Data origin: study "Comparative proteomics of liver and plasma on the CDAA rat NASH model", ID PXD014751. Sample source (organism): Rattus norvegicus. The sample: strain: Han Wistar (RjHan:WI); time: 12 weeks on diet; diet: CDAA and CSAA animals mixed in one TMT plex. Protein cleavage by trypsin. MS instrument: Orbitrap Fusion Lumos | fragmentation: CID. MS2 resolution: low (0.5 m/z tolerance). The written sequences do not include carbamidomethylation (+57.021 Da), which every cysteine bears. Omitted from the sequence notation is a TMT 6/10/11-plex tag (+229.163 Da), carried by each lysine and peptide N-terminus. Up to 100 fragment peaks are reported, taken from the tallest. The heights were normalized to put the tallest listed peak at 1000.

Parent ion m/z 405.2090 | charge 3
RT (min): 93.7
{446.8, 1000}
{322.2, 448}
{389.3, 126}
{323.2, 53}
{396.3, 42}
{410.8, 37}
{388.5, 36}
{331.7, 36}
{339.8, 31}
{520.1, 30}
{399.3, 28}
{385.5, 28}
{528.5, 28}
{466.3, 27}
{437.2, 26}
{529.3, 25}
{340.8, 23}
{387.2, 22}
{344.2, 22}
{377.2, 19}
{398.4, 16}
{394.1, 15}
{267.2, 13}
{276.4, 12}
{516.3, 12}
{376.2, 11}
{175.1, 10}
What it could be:
  FREDDFR	very strong, 99%
Precursor mass error: -3.2 ppm | Share of listed intensity explained: 74% | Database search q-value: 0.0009 | Source protein: Serine hydroxymethyltransferase (Shmt2, A6HQW0) | Location: 436-442 | Taxon: Rattus norvegicus | Measured neutral mass: 1212.605 Da | Stretches of unproven order: F1-D4, F6-R7
Marked peaks: 322.2 y2; 389.3 b4(2+); 437.2 y3; 446.8 b5(2+)